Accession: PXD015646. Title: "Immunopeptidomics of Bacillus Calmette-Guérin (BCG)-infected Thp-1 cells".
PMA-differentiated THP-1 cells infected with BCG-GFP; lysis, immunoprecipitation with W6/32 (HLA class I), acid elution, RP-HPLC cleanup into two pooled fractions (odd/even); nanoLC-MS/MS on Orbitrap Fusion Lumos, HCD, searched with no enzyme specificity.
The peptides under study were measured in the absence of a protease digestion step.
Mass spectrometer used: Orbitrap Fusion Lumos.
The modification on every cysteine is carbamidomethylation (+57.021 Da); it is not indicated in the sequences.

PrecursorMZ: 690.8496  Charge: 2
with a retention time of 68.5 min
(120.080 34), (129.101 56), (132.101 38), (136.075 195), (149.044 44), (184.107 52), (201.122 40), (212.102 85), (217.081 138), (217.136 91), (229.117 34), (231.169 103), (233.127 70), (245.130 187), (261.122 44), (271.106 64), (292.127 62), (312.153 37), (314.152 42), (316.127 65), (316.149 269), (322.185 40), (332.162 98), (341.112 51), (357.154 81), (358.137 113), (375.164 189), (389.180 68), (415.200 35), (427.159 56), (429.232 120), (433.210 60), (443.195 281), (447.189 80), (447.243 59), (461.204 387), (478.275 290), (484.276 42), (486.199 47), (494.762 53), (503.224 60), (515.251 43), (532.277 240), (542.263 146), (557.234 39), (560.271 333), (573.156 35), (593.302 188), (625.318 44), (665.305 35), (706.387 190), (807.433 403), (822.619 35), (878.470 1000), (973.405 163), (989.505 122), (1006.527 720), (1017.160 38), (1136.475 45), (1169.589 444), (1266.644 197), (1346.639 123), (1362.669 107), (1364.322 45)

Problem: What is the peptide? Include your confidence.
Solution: {"NPYQATIDGVRF": "firm"}

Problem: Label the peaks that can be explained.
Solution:
- y8, 878.470
- y9, 1006.527
- y10, 1169.589
- y7, 807.433
- y4, 478.275
- y11, 1266.644
- Y immonium, 136.075
- y6, 706.387
- b3, 375.164
- y5, 593.302
- y9-NH3, 989.505
- b3-NH3, 358.137
- b2, 212.102
- b3-H2O, 357.154
- internal PY-CO, 233.127
- internal PYQ, 389.180
- internal YQ, 292.127
- b4, 503.224
- y9-H2O 2+, 494.762
- a2, 184.107
- b4-NH3, 486.199
- internal PY, 261.122
- y11-NH3 2+, 625.318
- internal ID-CO, 201.122
- y2, 322.185
- b5-NH3, 557.234
- internal ID, 229.117
- F immonium, 120.080

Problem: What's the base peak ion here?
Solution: Assignment for m/z 878.470: y8, i.e. the last 8 residues (ATIDGVRF), charge 1+.

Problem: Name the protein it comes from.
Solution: DNA polymerase delta subunit 2 (POLD2, P49005, Homo sapiens), residues 330 to 341.